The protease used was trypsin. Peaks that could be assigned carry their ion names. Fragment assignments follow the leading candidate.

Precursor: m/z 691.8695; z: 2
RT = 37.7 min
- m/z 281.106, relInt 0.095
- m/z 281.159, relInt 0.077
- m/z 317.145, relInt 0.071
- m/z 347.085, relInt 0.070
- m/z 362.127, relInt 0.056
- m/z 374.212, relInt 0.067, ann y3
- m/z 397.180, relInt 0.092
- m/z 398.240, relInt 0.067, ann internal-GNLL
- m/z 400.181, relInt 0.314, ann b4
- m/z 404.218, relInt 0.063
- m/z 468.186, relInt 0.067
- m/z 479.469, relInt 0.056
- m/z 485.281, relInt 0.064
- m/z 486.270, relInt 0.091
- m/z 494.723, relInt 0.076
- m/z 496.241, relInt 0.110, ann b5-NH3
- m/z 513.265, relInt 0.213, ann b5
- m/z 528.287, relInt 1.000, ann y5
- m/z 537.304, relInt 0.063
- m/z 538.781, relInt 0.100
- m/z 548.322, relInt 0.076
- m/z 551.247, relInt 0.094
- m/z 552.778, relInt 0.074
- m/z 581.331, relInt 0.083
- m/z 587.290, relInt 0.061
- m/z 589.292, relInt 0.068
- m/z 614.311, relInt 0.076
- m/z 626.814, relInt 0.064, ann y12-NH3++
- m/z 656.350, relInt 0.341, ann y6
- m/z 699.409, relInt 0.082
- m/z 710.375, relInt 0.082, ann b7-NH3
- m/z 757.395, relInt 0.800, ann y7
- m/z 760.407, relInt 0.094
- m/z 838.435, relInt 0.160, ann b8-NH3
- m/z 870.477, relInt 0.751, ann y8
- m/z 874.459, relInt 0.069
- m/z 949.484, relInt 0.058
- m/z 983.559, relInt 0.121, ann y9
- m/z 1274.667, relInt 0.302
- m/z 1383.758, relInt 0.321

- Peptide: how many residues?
  Length: 13 residues.

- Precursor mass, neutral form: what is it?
  The neutral mass is 1381.724 Da, from (m/z − 1.00728) × 2.

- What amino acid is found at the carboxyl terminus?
  Arginine, i.e. R.

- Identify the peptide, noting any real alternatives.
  {"LDGNLLTQPGQAR": "99%"}

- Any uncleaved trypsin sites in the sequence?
  The peptide contains none.

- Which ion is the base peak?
  What appears at m/z 528.287 is y5, namely the last 5 residues (PGQAR), charge 1+.